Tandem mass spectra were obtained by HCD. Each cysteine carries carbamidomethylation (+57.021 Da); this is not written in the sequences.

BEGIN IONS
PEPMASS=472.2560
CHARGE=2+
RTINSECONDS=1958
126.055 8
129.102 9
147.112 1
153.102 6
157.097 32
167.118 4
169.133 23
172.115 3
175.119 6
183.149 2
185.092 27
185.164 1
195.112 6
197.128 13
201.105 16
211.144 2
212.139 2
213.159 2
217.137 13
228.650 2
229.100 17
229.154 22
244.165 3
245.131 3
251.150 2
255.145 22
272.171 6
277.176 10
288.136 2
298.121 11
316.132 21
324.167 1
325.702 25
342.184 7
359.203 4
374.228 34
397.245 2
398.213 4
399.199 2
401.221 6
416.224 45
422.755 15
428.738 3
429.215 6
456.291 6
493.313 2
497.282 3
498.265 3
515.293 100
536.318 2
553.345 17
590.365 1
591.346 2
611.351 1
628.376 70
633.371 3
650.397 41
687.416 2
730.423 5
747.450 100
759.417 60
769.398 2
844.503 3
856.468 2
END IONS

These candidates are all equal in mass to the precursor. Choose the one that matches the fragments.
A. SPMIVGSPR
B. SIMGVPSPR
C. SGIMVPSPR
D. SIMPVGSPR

SPMIVGSPR, labeled A.

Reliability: 99%
Annotated peaks: y1 (175.119), y2 (272.171), y3 (359.203), y4 (416.224), y5 (515.293), y6 (628.376), y7 (759.417), y8 (856.468), y8²⁺ (428.738), b2 (185.092), b3 (316.132), b4 (429.215), y2-NH3 (255.145), y4-H2O (398.213), y4-NH3 (399.199), y5-H2O (497.282), y5-NH3 (498.265), y6-NH3 (611.351), b3-H2O (298.121), a2 (157.097), a3 (288.136), a4 (401.221), internal-IV-CO (185.164), internal-PM-CO (201.105), internal-IV (213.159), internal-MI-CO (217.137), internal-PM (229.100), internal-MI (245.131), internal-PMI (342.184)